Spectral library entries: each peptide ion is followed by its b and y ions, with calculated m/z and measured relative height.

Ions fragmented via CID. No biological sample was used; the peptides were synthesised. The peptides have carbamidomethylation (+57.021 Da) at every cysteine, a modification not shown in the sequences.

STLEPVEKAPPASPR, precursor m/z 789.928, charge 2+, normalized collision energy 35
    272.172 / 2 <y2>
    302.171 / 1 <b3>
    348.195 / 1 <y7^2>
    359.204 / 2 <y3>
    412.243 / 1 <y8^2>
    430.241 / 1 <y4>
    431.214 / 4 <b4>
    442.740 / 1 <b8^2>
    476.764 / 1 <y9^2>
    478.258 / 1 <b9^2>
    526.298 / 2 <y10^2>
    527.294 / 7 <y5>
    528.266 / 2 <b5>
    574.825 / 65 <y11^2>
    575.311 / 65 <b11^2>
    624.346 / 100 <y6>
    627.335 / 4 <b6>
    639.346 / 5 <y12^2>
    654.346 / 3 <b13^2>
    695.383 / 55 <y7>
    746.412 / 4 <y14^2>
    756.377 / 8 <b7>
    823.478 / 27 <y8>
    884.472 / 5 <b8>
    952.521 / 15 <y9>
    955.509 / 36 <b9>
    1051.589 / 5 <y10>
    1052.562 / 3 <b10>
    1148.642 / 50 <y11>
    1149.615 / 25 <b11>
    1220.652 / 2 <b12>
    1277.685 / 2 <y12>
    1307.684 / 2 <b13>
    1390.769 / 1 <y13>
    1404.737 / 1 <b14>

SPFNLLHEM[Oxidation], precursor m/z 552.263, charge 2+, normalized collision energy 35
    166.053 / 8 <y1>
    185.092 / 13 <b2>
    273.123 / 1 <y4^2>
    295.096 / 15 <y2>
    329.665 / 1 <y5^2>
    332.160 / 21 <b3>
    386.687 / 1 <y6^2>
    405.219 / 3 <b7^2>
    432.155 / 81 <y3>
    446.203 / 20 <b4>
    460.221 / 52 <y7^2>
    469.740 / 11 <b8^2>
    508.747 / 100 <y8^2>
    545.239 / 94 <y4>
    559.287 / 12 <b5>
    658.323 / 51 <y5>
    672.372 / 24 <b6>
    772.366 / 76 <y6>
    809.430 / 19 <b7>
    919.434 / 63 <y7>
    938.473 / 18 <b8>
    1016.487 / 1 <y8>

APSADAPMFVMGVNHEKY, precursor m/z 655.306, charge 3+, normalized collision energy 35
    220.113 / 1 <y3^2>
    256.129 / 4 <b3>
    310.176 / 2 <y2>
    327.166 / 3 <b4>
    395.198 / 2 <y6^2>
    423.709 / 1 <y7^2>
    439.219 / 2 <y3>
    442.193 / 4 <b5>
    489.229 / 5 <y8^2>
    513.230 / 2 <b6>
    538.763 / 3 <y9^2>
    576.278 / 3 <y4>
    610.283 / 1 <b7>
    612.298 / 3 <y10^2>
    677.818 / 1 <y11^2>
    690.321 / 6 <y5>
    726.344 / 34 <y12^2>
    741.324 / 5 <b8>
    761.863 / 30 <y13^2>
    763.350 / 7 <b15^2>
    789.389 / 3 <y6>
    819.376 / 42 <y14^2>
    827.871 / 5 <b16^2>
    846.410 / 13 <y7>
    854.895 / 24 <y15^2>
    888.392 / 9 <b9>
    891.919 / 11 <b17^2>
    898.411 / 100 <y16^2>
    946.937 / 5 <y17^2>
    977.451 / 9 <y8>
    987.460 / 8 <b10>
    1076.519 / 2 <y9>
    1118.501 / 1 <b11>
    1175.522 / 1 <b12>
    1223.588 / 1 <y10>
    1274.591 / 1 <b13>
    1354.628 / 1 <y11>
    1388.634 / 1 <b14>
    1451.681 / 1 <y12>

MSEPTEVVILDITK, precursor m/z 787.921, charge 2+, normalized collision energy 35
    219.080 / 1 <b2>
    248.160 / 2 <y2>
    348.122 / 8 <b3>
    361.245 / 4 <y3>
    401.258 / 1 <y7^2>
    445.175 / 1 <b4>
    450.792 / 1 <y8^2>
    476.271 / 22 <y4>
    546.223 / 1 <b5>
    565.837 / 1 <y10^2>
    589.356 / 20 <y5>
    614.363 / 57 <y11^2>
    675.265 / 7 <b6>
    678.885 / 20 <y12^2>
    702.440 / 30 <y6>
    722.401 / 3 <y13^2>
    774.334 / 13 <b7>
    801.508 / 37 <y7>
    873.402 / 9 <b8>
    900.576 / 23 <y8>
    986.486 / 6 <b9>
    1029.619 / 8 <y9>
    1099.570 / 7 <b10>
    1130.667 / 6 <y10>
    1214.597 / 4 <b11>
    1227.719 / 100 <y11>
    1327.681 / 2 <b12>
    1356.762 / 8 <y12>
    1428.729 / 2 <b13>
    1443.794 / 5 <y13>

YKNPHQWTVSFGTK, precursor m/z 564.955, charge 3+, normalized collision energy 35
    226.629 / 1 <y4^2>
    248.160 / 2 <y2>
    252.134 / 1 <b4^2>
    270.145 / 1 <y5^2>
    292.166 / 20 <b2>
    305.182 / 3 <y3>
    319.679 / 1 <y6^2>
    320.664 / 2 <b5^2>
    370.203 / 1 <y7^2>
    384.693 / 13 <b6^2>
    406.208 / 11 <b3>
    452.250 / 5 <y4>
    477.733 / 9 <b7^2>
    503.261 / 1 <b4>
    527.272 / 8 <y9^2>
    528.257 / 8 <b8^2>
    539.282 / 15 <y5>
    595.801 / 100 <y10^2>
    621.307 / 1 <b10^2>
    638.351 / 13 <y6>
    640.320 / 20 <b5>
    644.328 / 35 <y11^2>
    694.841 / 1 <b11^2>
    701.349 / 47 <y12^2>
    723.352 / 3 <b12^2>
    739.398 / 22 <y7>
    765.397 / 19 <y13^2>
    768.379 / 4 <b6>
    773.875 / 5 <b13^2>
    925.478 / 23 <y8>
    954.458 / 1 <b7>
    1053.536 / 8 <y9>
    1055.506 / 1 <b8>
    1154.574 / 1 <b9>
    1190.595 / 1 <y10>
    1287.648 / 1 <y11>

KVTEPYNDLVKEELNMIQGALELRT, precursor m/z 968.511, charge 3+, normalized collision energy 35
    276.167 / 2 <y2>
    278.160 / 1 <b5^2>
    316.192 / 1 <y5^2>
    329.218 / 1 <b3>
    351.711 / 1 <y6^2>
    380.222 / 1 <y7^2>
    389.251 / 23 <y3>
    444.251 / 2 <y8^2>
    458.261 / 8 <b4>
    474.227 / 2 <b8^2>
    518.293 / 19 <y4>
    530.769 / 2 <b9^2>
    555.314 / 2 <b5>
    566.313 / 2 <y10^2>
    580.303 / 1 <b10^2>
    631.377 / 20 <y5>
    644.351 / 2 <b11^2>
    702.414 / 25 <y6>
    708.872 / 7 <b12^2>
    718.377 / 5 <b6>
    744.398 / 4 <y13^2>
    759.436 / 79 <y7>
    773.393 / 17 <b13^2>
    808.919 / 6 <y14^2>
    829.935 / 21 <b14^2>
    832.420 / 8 <b7>
    872.967 / 38 <y15^2>
    886.957 / 23 <b15^2>
    887.495 / 100 <y8>
    947.447 / 43 <b8>
    952.477 / 19 <b16^2>
    979.043 / 9 <y17^2>
    1000.579 / 68 <y9>
    1009.019 / 47 <b17^2>
    1036.556 / 9 <y18^2>
    1060.531 / 15 <b9>
    1073.048 / 22 <b18^2>
    1093.578 / 9 <y19^2>
    1101.559 / 13 <b19^2>
    1131.619 / 28 <y10>
    1137.078 / 10 <b20^2>
    1159.599 / 40 <b10>
    1193.620 / 28 <b21^2>
    1223.636 / 93 <y21^2>
    1245.662 / 41 <y11>
    1258.141 / 41 <b22^2>
    1287.694 / 7 <b11>
    1288.157 / 7 <y22^2>
    1314.683 / 27 <b23^2>
    1338.681 / 63 <y23^2>
    1358.746 / 19 <y12>
    1388.215 / 29 <y24^2>
    1392.734 / 5 <b24^2>
    1416.737 / 1 <b12>
    1487.789 / 7 <y13>
    1545.780 / 2 <b13>
    1616.831 / 6 <y14>
    1658.864 / 2 <b14>
    1744.926 / 3 <y15>
    1772.906 / 1 <b15>

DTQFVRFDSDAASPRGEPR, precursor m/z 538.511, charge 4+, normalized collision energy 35
    175.119 / 6 <y1>
    201.111 / 1 <y3^2>
    205.450 / 1 <y5^3>
    217.082 / 32 <b2>
    229.622 / 1 <y4^2>
    272.172 / 100 <y2>
    290.491 / 1 <y8^3>
    307.672 / 1 <y5^2>
    345.140 / 19 <b3>
    352.512 / 3 <y10^3>
    356.198 / 1 <y6^2>
    374.193 / 17 <b6^2>
    381.523 / 11 <y11^3>
    401.214 / 4 <y3>
    447.727 / 7 <b7^2>
    458.236 / 3 <y4>
    468.888 / 9 <y13^3>
    492.209 / 32 <b4>
    528.265 / 15 <y10^2>
    548.757 / 21 <b9^2>
    565.269 / 3 <b15^3>
    571.781 / 65 <y11^2>
    591.277 / 30 <b5>
    606.270 / 18 <b10^2>
    614.337 / 5 <y5>
    627.290 / 13 <b17^3>
    629.295 / 40 <y12^2>
    659.641 / 4 <b18^3>
    677.307 / 15 <b12^2>
    679.336 / 11 <y18^3>
    702.829 / 37 <y13^2>
    711.390 / 2 <y6>
    747.378 / 7 <b6>
    769.350 / 17 <b14^2>
    798.422 / 1 <y7>
    830.414 / 1 <y15^2>
    847.400 / 1 <b15^2>
    869.459 / 1 <y8>
    894.447 / 2 <b7>
    940.432 / 1 <b17^2>
    940.496 / 1 <y9>
    1009.474 / 4 <b8>
    1018.501 / 1 <y18^2>
    1055.523 / 1 <y10>
    1096.506 / 1 <b9>
    1211.533 / 1 <b10>
    1282.570 / 1 <b11>